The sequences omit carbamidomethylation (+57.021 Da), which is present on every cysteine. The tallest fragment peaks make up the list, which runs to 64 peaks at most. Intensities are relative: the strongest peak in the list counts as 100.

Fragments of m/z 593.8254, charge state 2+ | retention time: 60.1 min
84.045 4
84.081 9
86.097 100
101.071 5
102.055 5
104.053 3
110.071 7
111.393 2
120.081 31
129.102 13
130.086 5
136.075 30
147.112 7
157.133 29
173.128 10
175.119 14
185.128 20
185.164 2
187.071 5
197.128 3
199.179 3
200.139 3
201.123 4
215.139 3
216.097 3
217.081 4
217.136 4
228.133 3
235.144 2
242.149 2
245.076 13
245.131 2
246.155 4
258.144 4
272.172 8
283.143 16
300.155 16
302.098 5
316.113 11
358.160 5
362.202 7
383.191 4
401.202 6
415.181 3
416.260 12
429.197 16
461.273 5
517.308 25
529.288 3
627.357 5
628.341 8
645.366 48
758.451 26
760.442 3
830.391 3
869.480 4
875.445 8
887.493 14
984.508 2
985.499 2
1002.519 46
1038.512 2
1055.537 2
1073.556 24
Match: IADEIQTGLAR
ID confidence: confident, 99%
Mods: none | Monoisotopic mass: 1185.6354 Da | Precursor error: +0.8 ppm | Backbone bonds with an ion: 9 of 10 | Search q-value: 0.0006 | Protein match: Ornithine aminotransferase, mitochondrial (Oat, P29758) | Residues: 261-271 | Peptide ends: one end was not made by the enzyme
Fragment matches:
84.045  imm E-H2O
86.097  imm L/I
101.071  imm Q
102.055  imm E
157.133  a2
175.119  y1
185.128  b2
187.071  int. AD
217.081  int. DE-CO
242.149  int. IQ
245.076  int. DE
246.155  y2
300.155  b3
316.113  int. ADE
358.160  int. DEI
401.202  a4
416.260  y4
429.197  b4
517.308  y5
627.357  y6-H2O
628.341  y6-NH3
645.366  y6
758.451  y7
869.480  y8-H2O
887.493  y8
984.508  y9-H2O
985.499  y9-NH3
1002.519  y9
1055.537  y10-H2O
1073.556  y10

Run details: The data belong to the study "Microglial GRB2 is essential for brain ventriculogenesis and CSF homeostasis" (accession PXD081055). Derived from Mus musculus. Recorded for this sample: material: whole brain; genotype: wild type (Grb2 fl/fl control). Proteolytic enzyme: trypsin. Instrument: Q Exactive Plus, HCD.